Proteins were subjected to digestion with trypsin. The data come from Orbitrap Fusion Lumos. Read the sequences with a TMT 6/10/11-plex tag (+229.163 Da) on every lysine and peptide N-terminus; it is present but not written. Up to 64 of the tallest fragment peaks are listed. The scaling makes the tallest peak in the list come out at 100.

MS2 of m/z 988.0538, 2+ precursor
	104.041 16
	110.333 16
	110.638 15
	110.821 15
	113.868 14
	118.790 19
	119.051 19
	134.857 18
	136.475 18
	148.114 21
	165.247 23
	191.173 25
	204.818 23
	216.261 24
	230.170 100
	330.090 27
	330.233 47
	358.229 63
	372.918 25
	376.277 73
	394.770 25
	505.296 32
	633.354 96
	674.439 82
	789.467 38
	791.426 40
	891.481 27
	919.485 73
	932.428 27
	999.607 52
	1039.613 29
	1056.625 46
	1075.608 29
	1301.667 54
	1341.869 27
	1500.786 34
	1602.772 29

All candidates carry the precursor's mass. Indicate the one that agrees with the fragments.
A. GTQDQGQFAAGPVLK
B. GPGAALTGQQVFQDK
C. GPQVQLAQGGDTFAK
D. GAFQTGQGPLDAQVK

The answer is GAFQTGQGPLDAQVK, option D. Matched b and y fragment ions: 1 for A, 1 for B, 1 for C and 11 for D.

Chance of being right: 99%
Assignments: y1 +K = 376.277, y4 +AQV = 674.439, y5 +D = 789.467, y7 +PL = 999.607, y8 +G = 1056.625, b2 +GA = 358.229, b3 +F = 505.296, b4 +Q = 633.354, b6 +TG = 791.426, b7 +Q = 919.485, b11 = 1301.667, a2 = 330.233, intact tag = 230.170